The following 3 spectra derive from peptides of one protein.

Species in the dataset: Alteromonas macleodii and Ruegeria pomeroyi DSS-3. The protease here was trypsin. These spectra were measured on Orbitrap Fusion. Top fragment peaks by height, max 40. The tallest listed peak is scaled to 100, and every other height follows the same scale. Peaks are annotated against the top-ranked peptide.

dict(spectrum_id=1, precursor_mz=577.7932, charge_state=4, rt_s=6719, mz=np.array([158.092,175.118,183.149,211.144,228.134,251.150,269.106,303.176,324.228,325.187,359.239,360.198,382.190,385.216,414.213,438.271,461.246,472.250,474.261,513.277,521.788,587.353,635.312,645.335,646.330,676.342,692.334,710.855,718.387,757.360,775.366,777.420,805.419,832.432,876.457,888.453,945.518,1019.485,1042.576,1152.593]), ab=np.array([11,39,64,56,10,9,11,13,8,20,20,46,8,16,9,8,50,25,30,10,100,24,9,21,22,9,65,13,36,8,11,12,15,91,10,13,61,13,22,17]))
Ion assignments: y1+ +R 175.12; y3+ +GA 303.18; y4+ +G 360.20; y5+ +T 461.25; y7+ +GQ 646.33; y8+ +E 775.37; y9+ +I 888.45; y10+ +M 1019.49; b3+ +RLD 385.22; b4+ +S 472.25; b5+ +Y 635.31; b6+ +G 692.33; b7+ +L 805.42; b8+ +A 876.46; b10+ +YL 1152.59; b11++ +H 645.34; b12++ +M 710.86; y1-NH3+ 158.09; y8-H2O+ 757.36; a7+ 777.42; int. LH 251.15; int. HM 269.11; int. LHM 382.19; int. YLH 414.21
Candidate peptides: {"RLDSYGLAYLHMIEGQTGGAR": "very strong"}

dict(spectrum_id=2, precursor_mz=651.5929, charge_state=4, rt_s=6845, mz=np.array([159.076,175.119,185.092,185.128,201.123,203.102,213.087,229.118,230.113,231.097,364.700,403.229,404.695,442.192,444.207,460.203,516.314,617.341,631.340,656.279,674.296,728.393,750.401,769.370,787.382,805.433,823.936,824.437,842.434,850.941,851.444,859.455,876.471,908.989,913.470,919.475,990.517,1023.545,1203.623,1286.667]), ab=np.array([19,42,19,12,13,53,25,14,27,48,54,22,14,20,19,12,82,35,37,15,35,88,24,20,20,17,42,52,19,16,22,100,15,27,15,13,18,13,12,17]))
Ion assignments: y1+ +R 175.12; y3+ +VE 403.23; y4+ +L 516.31; y5+ +D 631.34; y6+ +P 728.39; y6++ 364.70; y7+ +N 842.43; y8+ +A 913.47; y11+ +PYI 1286.67; y13++ +GR 750.40; y14++ +F 823.94; y15++ +A 859.46; y16++ +V 908.99; b2+ +TE 231.10; b5+ +TGA 460.20; b7+ +VD 674.30; b8+ +L 787.38; y15-NH3++ 850.94; b2-H2O+ 213.09; b5-H2O+ 442.19; b8-H2O+ 769.37; a2+ 203.10; int. TG 159.08; int. IA 185.13; int. DL-CO 201.12; int. DL 229.12; int. TGA 230.11; y14++ isotope 824.44; y15-NH3++ isotope 851.44
Candidate peptides: {"TETGAVDLVAFGRPYIANPDLVER": "very strong"}

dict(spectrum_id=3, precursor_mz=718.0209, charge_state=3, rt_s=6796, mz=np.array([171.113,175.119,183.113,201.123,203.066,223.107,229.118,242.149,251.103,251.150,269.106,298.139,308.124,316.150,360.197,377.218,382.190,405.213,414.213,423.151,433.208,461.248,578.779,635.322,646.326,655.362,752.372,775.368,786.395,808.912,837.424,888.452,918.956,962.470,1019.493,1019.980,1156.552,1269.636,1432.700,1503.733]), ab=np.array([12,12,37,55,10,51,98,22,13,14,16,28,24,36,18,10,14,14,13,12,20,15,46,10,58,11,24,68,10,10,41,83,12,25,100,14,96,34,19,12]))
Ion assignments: y1+ +R 175.12; y4+ +GGA 360.20; y5+ +T 461.25; y7+ +GQ 646.33; y8+ +E 775.37; y9+ +I 888.45; y10+ +M 1019.49; y11+ +H 1156.55; y11++ 578.78; y12+ +L 1269.64; y12++ 635.32; y13+ +Y 1432.70; y14+ +A 1503.73; y14++ 752.37; y15++ +L 808.91; y16++ +G 837.42; y17++ +Y 918.96; y18++ +S 962.47; y19++ +D 1019.98; b2+ +LD 229.12; b3+ +S 316.15; b3-H2O+ 298.14; a2+ 201.12; int. GL 171.11; int. DS 203.07; int. SY-CO 223.11; int. GLA 242.15; int. SY 251.10; int. LH 251.15; int. HM 269.11; int. SYG 308.12; int. LHM 382.19; int. YGLA 405.21; int. YLH 414.21; int. DSYG 423.15
Candidate peptides: {"LDSYGLAYLHMIEGQTGGAR": "very strong"}

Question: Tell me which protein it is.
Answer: NADH-dependent flavin oxidoreductase, Oye family (SPO2615, Q5LQ81, Ruegeria pomeroyi).

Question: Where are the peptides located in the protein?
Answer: RLDSYGLAYLHMIEGQTGGAR (253-273), LDSYGLAYLHMIEGQTGGAR (254-273), TETGAVDLVAFGRPYIANPDLVER (303-326).

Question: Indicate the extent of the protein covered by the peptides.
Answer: 13%, that is 45 of 358 residues.